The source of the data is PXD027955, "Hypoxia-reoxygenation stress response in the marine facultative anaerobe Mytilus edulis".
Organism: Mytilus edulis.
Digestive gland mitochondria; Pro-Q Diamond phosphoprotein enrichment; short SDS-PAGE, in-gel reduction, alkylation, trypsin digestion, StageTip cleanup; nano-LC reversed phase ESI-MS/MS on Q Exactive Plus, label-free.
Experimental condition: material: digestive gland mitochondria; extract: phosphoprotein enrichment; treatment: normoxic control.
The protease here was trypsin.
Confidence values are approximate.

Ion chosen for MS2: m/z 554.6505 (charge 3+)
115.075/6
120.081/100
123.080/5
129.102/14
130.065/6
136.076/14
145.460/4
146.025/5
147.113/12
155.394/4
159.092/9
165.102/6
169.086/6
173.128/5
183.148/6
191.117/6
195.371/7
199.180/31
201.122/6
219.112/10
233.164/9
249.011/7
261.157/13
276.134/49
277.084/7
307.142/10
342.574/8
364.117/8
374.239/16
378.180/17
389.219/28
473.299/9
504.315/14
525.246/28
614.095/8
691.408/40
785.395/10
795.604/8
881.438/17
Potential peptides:
- FQILNNQIFAVLNK, 99%
Formula: C78H124N20O20
Precursor error: -0.2 ppm
Share of listed intensity explained: 51%
Cleavages seen: 6 of 13
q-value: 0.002
Protein: CYFIP (MEDL_13095, A0A8S3QUP6)
Location: 1554-1567
Measured neutral mass: 1660.930 Da
Residues the ladder does not order: F1-Q2, L4-I8, F9-V11
Peak labels: {"immonium F": 120.081, "y1-H2O": 129.102, "y1": 147.113, "internal FA-CO": 191.117, "internal FA": 219.112, "y2": 261.157, "b2": 276.134, "y3": 374.239, "b3": 389.219, "y6": 691.408}